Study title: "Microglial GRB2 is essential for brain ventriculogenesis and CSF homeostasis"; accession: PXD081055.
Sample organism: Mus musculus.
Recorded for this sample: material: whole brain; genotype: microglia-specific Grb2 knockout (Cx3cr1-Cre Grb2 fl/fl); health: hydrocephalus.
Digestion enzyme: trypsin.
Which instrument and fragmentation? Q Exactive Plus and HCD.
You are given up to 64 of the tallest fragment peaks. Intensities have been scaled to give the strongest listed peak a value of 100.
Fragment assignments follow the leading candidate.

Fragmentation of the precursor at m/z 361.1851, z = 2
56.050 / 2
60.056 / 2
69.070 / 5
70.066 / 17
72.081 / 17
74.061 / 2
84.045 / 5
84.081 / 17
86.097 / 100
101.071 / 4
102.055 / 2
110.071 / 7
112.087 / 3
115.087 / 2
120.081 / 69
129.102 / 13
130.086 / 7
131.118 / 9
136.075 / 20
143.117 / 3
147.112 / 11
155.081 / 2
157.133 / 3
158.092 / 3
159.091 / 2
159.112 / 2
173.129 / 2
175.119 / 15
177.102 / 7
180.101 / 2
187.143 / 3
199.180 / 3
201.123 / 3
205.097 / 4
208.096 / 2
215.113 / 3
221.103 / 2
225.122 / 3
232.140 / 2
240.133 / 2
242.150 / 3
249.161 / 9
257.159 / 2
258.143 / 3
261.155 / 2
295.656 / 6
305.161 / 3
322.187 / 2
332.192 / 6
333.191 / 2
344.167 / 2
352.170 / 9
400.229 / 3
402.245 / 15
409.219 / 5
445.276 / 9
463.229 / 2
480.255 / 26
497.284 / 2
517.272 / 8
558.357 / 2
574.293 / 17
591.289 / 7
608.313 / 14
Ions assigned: y1 175.119 | y2 232.140 | y4 402.245 | y5 517.272 | y6 574.293 | b2 205.097 | y1-17 158.092 | y2-17 215.113 | a2 177.102 | immonium L/I 86.097 | immonium R-17 112.087 | immonium F 120.081
Likeliest peptide: FGDGIGR
How sure: almost certain
Next best: none
Elemental formula: C31H48N10O10
Explained intensity: 46%
Cleavages seen: 5 of 6
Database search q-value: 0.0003
Protein's organism: Mus musculus
Residues the ladder does not order: G4-I5